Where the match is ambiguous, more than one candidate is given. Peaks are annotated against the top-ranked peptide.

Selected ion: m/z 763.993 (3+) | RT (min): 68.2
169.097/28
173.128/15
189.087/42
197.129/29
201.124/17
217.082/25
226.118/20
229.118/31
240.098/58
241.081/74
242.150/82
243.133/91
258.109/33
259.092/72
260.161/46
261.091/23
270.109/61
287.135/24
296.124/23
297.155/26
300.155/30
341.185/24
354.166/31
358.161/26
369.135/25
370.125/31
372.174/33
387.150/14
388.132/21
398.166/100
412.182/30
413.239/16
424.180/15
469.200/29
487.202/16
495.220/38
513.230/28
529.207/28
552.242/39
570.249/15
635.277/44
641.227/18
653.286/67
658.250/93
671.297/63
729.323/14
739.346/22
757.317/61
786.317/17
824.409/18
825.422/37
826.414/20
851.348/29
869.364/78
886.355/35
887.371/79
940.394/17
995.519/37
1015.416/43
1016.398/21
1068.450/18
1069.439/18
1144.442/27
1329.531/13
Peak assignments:
260.16 y2 +QL
217.08 b2 +DT
513.23 b6
887.37 b10
242.15 y2-H2O
243.13 y2-NH3
372.17 y3-NH3
729.32 y6-NH3
296.12 b3-H2O
424.18 b5-H2O
495.22 b6-H2O
869.36 b10-H2O
189.09 a2
226.12 internal PAG
270.11 internal PGD
297.16 internal PAGA
300.16 internal TTP
358.16 internal EVE
370.13 internal EEE-H2O
387.15 internal EEQ
388.13 internal EEE
398.17 internal PGDQ
412.18 internal PAGAN(deam)
469.20 internal PAGAN(deam)G
487.20 internal EVEE
529.21 internal PGDQM
658.25 internal PGDQME
Possible identities:
* DTPAGAN(deam)GTTPGDQMEVEEEQL: tentative
Measured neutral mass: 2288.957 Da

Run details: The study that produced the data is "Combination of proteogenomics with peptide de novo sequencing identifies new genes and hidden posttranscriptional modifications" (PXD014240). Sample source (organism): Sordaria macrospora. Proteolysis: trypsin.